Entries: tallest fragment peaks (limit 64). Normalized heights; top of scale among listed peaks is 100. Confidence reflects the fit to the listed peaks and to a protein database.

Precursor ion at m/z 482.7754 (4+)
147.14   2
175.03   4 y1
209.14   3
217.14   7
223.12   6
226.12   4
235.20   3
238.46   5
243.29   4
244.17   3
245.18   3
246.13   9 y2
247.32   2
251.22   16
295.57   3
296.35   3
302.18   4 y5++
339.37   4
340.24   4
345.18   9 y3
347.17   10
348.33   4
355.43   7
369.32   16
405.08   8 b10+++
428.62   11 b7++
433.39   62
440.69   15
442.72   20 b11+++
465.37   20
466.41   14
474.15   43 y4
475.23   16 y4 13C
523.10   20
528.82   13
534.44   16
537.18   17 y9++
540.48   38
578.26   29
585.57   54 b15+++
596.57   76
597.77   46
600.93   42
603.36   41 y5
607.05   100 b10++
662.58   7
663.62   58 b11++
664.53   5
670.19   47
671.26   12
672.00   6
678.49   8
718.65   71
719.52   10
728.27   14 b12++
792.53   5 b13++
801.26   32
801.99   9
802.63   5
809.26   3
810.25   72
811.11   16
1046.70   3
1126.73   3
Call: RKDITIKEDLIEEVAR
Est. probability: 0.98
Alternative assignments: none in contention
Molecular formula: C83H146N24O28
Calculated monoisotopic mass: 1927.0738 Da
Matched intensity: 34%
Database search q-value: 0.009
Precursor neutral mass: 1927.072 Da
Residues the ladder does not order: R1-K7, E8-L10

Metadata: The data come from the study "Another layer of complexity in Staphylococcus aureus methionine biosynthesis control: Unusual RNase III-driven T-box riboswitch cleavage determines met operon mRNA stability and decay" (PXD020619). Organism(s): Staphylococcus aureus subsp. aureus str. Newman. Sample conditions: strain: Newman; material: cells; medium: chemically defined medium without methionine; treatment: methionine addition after methionine deprivation; dose: 10 mM methionine. Enzymatic digestion was performed using trypsin. Fragment masses are of low resolution, good to about 0.5 m/z.